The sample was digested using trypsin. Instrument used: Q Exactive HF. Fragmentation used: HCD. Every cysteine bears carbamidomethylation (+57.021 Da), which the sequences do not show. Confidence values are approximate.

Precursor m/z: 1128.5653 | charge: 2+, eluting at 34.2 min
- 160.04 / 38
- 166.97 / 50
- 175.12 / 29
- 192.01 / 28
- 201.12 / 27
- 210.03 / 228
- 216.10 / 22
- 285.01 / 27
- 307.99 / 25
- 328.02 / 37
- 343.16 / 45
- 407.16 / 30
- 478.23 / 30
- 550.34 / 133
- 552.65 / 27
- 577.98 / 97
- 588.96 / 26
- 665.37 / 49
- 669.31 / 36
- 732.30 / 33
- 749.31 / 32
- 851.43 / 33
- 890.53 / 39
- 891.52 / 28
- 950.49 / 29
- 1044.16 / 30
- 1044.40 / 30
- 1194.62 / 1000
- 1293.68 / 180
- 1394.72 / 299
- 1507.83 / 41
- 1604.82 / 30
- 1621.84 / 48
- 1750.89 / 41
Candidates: {"IDNYENLTVPFVADDYLVR": "99%"}
Modifications: none
Matched intensity: 72%
Backbone bonds with an ion: 12 of 18
Neutral mass: 2255.116 Da
Ions assigned: 175.12 = y1, 201.12 = a2, 343.16 = b3, 407.16 = internal NYE, 550.34 = y4, 665.37 = y5, 732.30 = b6-17, 749.31 = b6, 851.43 = y7, 950.49 = y8, 1194.62 = y10, 1293.68 = y11, 1394.72 = y12, 1507.83 = y13, 1604.82 = y14-17, 1621.84 = y14, 1750.89 = y15